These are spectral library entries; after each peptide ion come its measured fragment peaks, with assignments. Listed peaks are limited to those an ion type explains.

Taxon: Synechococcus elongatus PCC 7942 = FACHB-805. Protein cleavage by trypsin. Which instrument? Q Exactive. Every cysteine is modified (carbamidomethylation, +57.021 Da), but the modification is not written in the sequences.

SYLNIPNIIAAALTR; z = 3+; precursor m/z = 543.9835
136.076 22 Imm-Y
175.119 25 y1
212.103 61 internal-PN
223.108 80 a2
228.134 37 internal-LN
251.102 21 b2
325.188 28 internal-NIP
460.286 22 y4
478.228 17 b4
531.324 41 y5
602.362 100 y6
715.441 20 y7
Posterior probability: 99%

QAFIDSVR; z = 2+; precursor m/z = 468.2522
101.071 12 a1
112.087 6 Imm-R-NH3
120.081 100 Imm-F
158.092 11 y1-NH3
159.113 7 internal-SV-CO
172.108 23 a2
175.119 42 y1
182.092 39 b2-H2O
183.076 9 b2-NH3
187.108 5 internal-SV
200.103 9 b2
201.123 8 internal-ID-CO
229.118 12 internal-ID
257.160 5 y2-NH3
274.187 5 y2
329.161 6 b3-H2O
330.145 4 b3-NH3
343.209 2 y3-H2O
344.193 2 y3-NH3
347.170 4 b3
361.219 43 y3
458.232 4 y4-H2O
459.217 4 y4-NH3
459.245 14 parent-H2O++
476.246 53 y4
557.269 4 b5-H2O
589.330 30 y5
736.398 38 y6
807.433 9 y7
Posterior probability: 99%

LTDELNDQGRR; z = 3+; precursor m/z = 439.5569
101.071 9 Imm-Q
102.055 26 Imm-E
112.087 37 Imm-R-NH3
158.092 13 y1-NH3
175.119 88 y1
187.144 50 a2
189.086 18 internal-TD-CO
197.128 11 b2-H2O
199.071 14 internal-TD-H2O
215.139 36 b2
217.082 50 internal-TD
227.065 5 internal-DE-H2O
228.134 5 internal-LN
245.077 32 internal-DE
250.139 11 y4-NH3++
258.653 100 y4++
346.124 18 internal-TDE
371.214 14 y3-NH3
373.187 20 y6++
429.730 40 y7++
485.246 19 y8-H2O++
494.251 73 y8++
499.273 21 y4-NH3
516.300 20 y4
551.765 86 y9++
593.283 13 y10-H2O++
602.289 94 y10++
614.299 12 y5-NH3
728.340 22 y6-NH3
841.419 11 y7-NH3
Posterior probability: 99%

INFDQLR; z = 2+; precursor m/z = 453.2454
101.071 25 Imm-Q
112.087 8 Imm-R-NH3
120.081 61 Imm-F
158.092 25 y1-NH3
175.119 100 y1
200.139 9 a2
211.108 19 b2-NH3
228.134 26 b2
234.124 9 internal-NF-CO
242.149 6 internal-QL
244.092 9 internal-DQ
262.119 9 internal-NF
263.102 3 internal-FD
271.176 16 y2-NH3
288.203 20 y2
377.145 5 internal-NFD
391.160 13 internal-FDQ
398.250 5 y3-H2O
399.234 13 y3-NH3
416.261 87 y3
514.261 6 y4-NH3
531.288 41 y4
678.356 73 y5
775.372 46 y6-NH3
792.399 99 y6
Posterior probability: 99%